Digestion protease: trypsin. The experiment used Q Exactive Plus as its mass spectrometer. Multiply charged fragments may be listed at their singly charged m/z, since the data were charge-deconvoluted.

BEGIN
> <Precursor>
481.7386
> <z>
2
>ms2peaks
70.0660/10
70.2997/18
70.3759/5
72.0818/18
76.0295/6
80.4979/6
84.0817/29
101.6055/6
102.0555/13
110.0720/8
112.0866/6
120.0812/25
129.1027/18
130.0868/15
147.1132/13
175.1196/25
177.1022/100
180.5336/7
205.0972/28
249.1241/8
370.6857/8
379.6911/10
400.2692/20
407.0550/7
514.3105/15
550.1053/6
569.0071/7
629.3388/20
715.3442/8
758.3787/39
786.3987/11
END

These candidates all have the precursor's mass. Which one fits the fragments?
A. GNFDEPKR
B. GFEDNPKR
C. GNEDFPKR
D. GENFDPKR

GFEDNPKR (B). Matched ions (b and y): 2 for A, 7 for B, 2 for C and 2 for D.

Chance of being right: 0.99
Fragment annotation:
  175.12 y1
  400.27 y3
  514.31 y4
  629.34 y5
  758.38 y6
  379.69 y6(2+)
  205.10 b2
  370.69 y6-18(2+)
  177.10 a2
  70.07 imm. P
  84.08 imm. K-17
  102.06 imm. E
  112.09 imm. R-17
  120.08 imm. F